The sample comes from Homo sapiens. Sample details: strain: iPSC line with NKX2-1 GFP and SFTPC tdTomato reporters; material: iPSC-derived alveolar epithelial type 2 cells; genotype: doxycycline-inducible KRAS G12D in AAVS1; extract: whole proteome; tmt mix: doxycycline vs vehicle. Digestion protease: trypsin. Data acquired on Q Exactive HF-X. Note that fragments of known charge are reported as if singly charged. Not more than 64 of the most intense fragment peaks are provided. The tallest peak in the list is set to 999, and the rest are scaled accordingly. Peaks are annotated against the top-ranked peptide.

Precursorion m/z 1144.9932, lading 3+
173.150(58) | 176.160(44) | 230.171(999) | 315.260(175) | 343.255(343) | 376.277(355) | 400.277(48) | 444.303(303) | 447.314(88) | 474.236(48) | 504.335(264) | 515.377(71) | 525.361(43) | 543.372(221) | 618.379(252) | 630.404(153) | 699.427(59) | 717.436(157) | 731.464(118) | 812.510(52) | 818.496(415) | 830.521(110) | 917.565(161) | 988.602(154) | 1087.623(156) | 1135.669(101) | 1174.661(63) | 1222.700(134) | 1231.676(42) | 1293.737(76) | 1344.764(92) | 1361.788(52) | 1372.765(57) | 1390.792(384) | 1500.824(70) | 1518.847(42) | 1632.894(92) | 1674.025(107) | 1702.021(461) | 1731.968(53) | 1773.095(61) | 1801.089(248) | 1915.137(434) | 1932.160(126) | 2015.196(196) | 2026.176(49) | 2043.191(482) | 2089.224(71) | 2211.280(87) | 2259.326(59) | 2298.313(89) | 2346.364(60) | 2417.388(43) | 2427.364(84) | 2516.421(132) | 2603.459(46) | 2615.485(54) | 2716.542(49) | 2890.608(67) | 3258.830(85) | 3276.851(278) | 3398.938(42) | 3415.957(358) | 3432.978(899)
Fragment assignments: 376.277 y1; 447.314 y2; 504.335 y3; 618.379 y4; 731.464 y5; 818.496 y6; 917.565 y7; 988.602 y8; 1135.669 y9; 1222.700 y10; 1293.737 y11; 1390.792 y12; 1518.847 y13; 1632.894 y14; 1731.968 y15; 2089.224 y16; 2259.326 y18; 2346.364 y19; 2603.459 y21; 2716.542 y22; 2890.608 y24; 343.255 b1; 444.303 b2; 543.372 b3; 630.404 b4; 717.436 b5; 830.521 b6; 1087.623 b8; 1174.661 b9; 1231.676 b10; 1344.764 b11; 1702.021 b12; 1801.089 b13; 1915.137 b14; 2043.191 b15; 2211.280 b17; 2298.313 b18; 2516.421 b20; 2615.485 b21; 525.361 b3-H2O; 699.427 b5-H2O; 812.510 b6-H2O; 2026.176 b15-NH3; 2427.364 b19-H2O; 315.260 a1; 515.377 a3; 1674.025 a12; 1773.095 a13; 2015.196 a15; 3432.978 precursor; 474.236 internal PASFA; 230.171 cleaved tag
Rank 1: (tmt)-LTVSSLQESGLK(tmt)VNQPASFAVSLNGAK(tmt) (99%)
Mods: a TMT 6/10/11-plex tag on the N-terminus, a TMT 6/10/11-plex tag on K12 and a TMT 6/10/11-plex tag on K27 | Formula: C144[13C]12H261N36[15N]3O46 | Monoisotopic mass: 3431.9597 Da | Precursor mass error: -0.5 ppm | Intensity explained: 88% | Backbone bonds with an ion: 25 of 26 | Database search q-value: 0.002 | Residues whose order the peaks leave open: Q7-E8